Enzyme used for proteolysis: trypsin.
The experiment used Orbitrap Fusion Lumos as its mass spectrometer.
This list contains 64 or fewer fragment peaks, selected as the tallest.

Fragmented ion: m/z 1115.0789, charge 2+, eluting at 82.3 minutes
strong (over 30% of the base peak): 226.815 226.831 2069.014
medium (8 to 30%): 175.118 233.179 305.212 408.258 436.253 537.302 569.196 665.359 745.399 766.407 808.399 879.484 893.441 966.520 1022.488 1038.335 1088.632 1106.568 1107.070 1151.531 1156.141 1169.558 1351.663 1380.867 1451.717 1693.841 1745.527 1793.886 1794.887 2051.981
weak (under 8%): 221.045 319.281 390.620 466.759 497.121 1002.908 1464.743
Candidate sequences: {"[TMTpro]-MTQTLSQLENSGAFIER": "almost certain"}
Modified residues: a TMTpro tag on the N-terminus
Elemental formula: C89[13C]7H158N24[15N]2O32S
Calculated mass: 2228.1432 Da
Matched intensity: 30%
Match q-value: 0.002
Precursor neutral mass: 2228.143 Da
Residues the ladder does not order: Q7-L8, N10-E16
Fragment ions: 175.118 = y(1), 893.441 = y(8), 1022.488 = y(9), 1793.886 = y(16), 436.253 = b(1), 537.302 = b(2), 665.359 = b(3), 766.407 = b(4), 879.484 = b(5), 966.520 = b(6), 1794.887 = b(14)-18, 408.258 = a(1), 1106.568 = parent-17(2+), 305.212 = cleaved tag, 1107.070 = parent-17(2+) iso1